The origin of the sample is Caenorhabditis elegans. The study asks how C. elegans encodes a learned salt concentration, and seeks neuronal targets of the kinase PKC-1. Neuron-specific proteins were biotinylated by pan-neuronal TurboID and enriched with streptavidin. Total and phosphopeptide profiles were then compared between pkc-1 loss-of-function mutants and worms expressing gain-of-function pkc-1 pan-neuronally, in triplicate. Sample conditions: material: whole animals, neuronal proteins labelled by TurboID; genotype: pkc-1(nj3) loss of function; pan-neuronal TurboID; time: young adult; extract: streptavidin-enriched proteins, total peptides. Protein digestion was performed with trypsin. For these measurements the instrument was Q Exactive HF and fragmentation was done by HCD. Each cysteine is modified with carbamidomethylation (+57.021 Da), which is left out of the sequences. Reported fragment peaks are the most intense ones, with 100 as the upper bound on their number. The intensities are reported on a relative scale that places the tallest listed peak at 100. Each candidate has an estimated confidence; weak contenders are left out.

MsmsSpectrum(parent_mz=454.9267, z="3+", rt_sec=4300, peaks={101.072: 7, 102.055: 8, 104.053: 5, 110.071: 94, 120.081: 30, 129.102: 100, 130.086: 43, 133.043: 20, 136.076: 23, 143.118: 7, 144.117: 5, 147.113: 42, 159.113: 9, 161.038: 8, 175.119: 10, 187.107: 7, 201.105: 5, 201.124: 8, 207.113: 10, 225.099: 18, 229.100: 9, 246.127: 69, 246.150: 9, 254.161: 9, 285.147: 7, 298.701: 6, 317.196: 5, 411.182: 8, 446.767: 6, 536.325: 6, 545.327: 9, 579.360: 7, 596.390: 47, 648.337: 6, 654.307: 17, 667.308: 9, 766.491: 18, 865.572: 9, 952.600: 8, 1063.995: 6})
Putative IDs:
1) CIHSVGLPRPVK (near certain)
Calculated monoisotopic mass: 1361.7602 Da; Bond coverage: 7 of 11; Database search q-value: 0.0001; Residues whose order the peaks leave open: C1-I2, P8-V11
Marked peaks: y1 (147.113); y5 (596.390); y5(2+) (298.701); y7 (766.491); y8 (865.572); y9 (952.600); y10(2+) (545.327); b3 (411.182); b6 (654.307); y1-18 (129.102); y1-17 (130.086); y5-17 (579.360); y10-18(2+) (536.325); a1 (133.043); a2 (246.127); int. SV-28 (159.113); int. SV (187.107); int. HS (225.099); int. PR (254.161); imm H (110.071)